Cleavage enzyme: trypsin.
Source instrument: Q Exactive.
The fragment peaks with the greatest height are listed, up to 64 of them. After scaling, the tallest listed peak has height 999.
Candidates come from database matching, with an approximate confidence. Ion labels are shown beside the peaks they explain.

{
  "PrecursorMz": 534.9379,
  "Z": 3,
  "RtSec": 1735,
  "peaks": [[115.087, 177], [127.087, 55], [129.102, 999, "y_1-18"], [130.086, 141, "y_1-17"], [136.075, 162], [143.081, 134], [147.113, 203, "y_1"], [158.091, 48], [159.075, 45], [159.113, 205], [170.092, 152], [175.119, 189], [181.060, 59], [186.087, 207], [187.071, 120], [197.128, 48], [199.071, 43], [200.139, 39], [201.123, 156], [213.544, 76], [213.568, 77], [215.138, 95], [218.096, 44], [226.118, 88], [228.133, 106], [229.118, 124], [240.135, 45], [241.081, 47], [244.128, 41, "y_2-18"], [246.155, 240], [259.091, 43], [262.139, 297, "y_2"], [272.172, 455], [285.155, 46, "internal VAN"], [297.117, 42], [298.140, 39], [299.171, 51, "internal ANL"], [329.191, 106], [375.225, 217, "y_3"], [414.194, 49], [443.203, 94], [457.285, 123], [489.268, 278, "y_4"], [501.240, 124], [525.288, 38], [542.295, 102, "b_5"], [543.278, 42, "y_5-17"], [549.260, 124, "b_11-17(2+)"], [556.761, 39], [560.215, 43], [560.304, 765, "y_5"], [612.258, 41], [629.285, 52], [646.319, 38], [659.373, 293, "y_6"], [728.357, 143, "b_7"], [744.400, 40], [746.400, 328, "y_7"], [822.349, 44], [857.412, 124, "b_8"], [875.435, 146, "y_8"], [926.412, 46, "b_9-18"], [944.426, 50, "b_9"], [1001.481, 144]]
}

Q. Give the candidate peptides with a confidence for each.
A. VKENAGEESVANLDK
Conf.: confident
Close rivals: none found

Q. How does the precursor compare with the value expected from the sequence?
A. The m/z should be 534.9372 in theory, so the error is +1.4 ppm.